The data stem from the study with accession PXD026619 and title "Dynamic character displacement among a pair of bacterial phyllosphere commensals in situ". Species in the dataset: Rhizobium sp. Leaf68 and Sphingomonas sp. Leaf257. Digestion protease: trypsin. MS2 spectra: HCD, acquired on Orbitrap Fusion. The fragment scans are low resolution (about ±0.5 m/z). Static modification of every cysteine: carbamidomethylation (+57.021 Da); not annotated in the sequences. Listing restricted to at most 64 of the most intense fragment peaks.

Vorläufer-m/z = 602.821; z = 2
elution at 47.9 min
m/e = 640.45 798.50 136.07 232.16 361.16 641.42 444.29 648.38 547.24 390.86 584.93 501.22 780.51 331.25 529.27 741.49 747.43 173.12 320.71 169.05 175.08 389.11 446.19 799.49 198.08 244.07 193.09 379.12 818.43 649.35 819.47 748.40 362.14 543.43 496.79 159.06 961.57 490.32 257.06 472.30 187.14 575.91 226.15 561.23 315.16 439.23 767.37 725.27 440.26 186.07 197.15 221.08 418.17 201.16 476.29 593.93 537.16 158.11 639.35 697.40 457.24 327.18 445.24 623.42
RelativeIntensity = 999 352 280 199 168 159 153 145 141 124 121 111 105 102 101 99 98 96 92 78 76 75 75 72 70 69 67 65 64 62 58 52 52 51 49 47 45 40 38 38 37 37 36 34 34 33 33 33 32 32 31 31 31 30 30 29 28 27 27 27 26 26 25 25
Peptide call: EGGYGTPVLVGR (99%)
PTMs: none | Molecular formula: C53H85N15O17 | Share of listed intensity explained: 66% | Neutral mass: 1203.627 Da
Interpreted peaks: 640.45 is y6 | 798.50 is y8 | 136.07 is imm(Y) | 232.16 is y2 | 641.42 is y6 M+1 | 444.29 is y4 | 547.24 is b6-18 | 390.86 is y8-18(2+) | 780.51 is y8-18 | 331.25 is y3 | 529.27 is y11-18(2+) | 741.49 is y7 | 320.71 is y6(2+) | 169.05 is b2-18 | 175.08 is y1 | 389.11 is b4-18 | 446.19 is b5-18 | 799.49 is y8 M+1 | 244.07 is b3 | 379.12 is a4 | 543.43 is y5 | 159.06 is a2 | 961.57 is y9 | 187.14 is b2 | 226.15 is b3-18 | 158.11 is y1-17 | 445.24 is y4 M+1 | 623.42 is y6-17